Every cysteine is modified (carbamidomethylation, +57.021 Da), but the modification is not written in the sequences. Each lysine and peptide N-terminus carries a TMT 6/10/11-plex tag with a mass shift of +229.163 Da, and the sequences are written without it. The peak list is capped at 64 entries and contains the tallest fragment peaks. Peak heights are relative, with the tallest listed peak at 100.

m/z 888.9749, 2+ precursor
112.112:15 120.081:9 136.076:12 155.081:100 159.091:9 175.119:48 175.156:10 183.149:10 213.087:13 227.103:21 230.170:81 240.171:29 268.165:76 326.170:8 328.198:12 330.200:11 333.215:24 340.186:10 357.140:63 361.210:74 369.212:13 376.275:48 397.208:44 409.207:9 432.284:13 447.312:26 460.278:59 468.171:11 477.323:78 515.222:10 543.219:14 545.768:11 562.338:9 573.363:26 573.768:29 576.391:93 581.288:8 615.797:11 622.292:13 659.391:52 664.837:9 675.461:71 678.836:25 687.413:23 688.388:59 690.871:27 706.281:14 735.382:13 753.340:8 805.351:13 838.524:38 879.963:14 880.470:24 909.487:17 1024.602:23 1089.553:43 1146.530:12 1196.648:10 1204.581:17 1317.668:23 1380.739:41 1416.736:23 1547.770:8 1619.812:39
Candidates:
1) MVIDSDAEASALGLR, probability 0.90
PTMs: only the fixed ones
Calculated mass: 1775.9290 Da
Intensity explained: 31%
Bonds covered: 6 of 14
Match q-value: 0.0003
Order taken from the database: S5-E8, A9-L14
Peaks accounted for:
ion	m/z
intact tag	230.170
b1	361.210
b4	688.388
b2	460.278
y1	175.119
y11	1089.553
b3	573.363
a1	333.215
prec-H2O++ isotope	880.470
y7	687.413
y14	1416.736
y13	1317.668
y12	1204.581
prec-H2O++	879.963
a2	432.284
y3-NH3	328.198

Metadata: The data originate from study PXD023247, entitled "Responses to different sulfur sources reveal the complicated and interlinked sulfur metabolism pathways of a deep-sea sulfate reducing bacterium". The analysed material came from Oceanidesulfovibrio marinus. The sample: run type: fraction series; strain: CS1; material: cells. Proteins were digested with trypsin. The fragmentation method was HCD, and the measurements were made on Q Exactive Plus.